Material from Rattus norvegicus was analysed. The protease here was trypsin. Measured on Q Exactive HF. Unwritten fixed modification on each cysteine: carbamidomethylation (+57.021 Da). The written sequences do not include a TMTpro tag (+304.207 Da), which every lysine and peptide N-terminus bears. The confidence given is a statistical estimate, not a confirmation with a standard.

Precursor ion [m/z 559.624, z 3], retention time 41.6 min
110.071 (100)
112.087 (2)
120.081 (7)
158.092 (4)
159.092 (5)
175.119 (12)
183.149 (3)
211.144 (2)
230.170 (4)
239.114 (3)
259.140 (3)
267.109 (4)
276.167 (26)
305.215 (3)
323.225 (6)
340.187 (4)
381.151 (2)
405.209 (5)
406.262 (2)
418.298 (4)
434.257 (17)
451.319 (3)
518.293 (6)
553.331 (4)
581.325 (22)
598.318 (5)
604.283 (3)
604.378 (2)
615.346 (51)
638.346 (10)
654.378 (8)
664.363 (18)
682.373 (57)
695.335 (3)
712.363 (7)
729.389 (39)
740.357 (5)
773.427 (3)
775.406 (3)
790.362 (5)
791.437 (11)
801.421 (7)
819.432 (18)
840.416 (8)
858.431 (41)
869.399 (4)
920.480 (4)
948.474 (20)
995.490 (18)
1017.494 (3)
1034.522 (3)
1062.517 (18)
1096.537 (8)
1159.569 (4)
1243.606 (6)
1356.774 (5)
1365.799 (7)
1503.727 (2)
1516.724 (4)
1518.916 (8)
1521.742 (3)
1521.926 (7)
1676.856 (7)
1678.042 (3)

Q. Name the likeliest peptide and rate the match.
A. EFTHENPLETR
Assignment confidence: very strong

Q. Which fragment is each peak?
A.
ion	m/z
imm H	110.071
imm R-17	112.087
imm F	120.081
y1-17	158.092
y1	175.119
int PL-28	183.149
int PL	211.144
int TH	239.114
y2-17	259.140
int HE	267.109
y2	276.167
cleaved tag	305.215
int PLE	340.187
int HEN	381.151
y3	405.209
a1	406.262
b1	434.257
y4	518.293
a2	553.331
b2	581.325
y5-17	598.318
y5	615.346
a3	654.378
b3-18	664.363
b3	682.373
y6-17	712.363
y6	729.389
a4	791.437
b4-18	801.421
b4	819.432
y7-18	840.416
y7	858.431
a5	920.480
b5	948.474
y8	995.490
a6	1034.522
b6	1062.517
y9	1096.537
b7	1159.569
y10	1243.606
prec	1676.856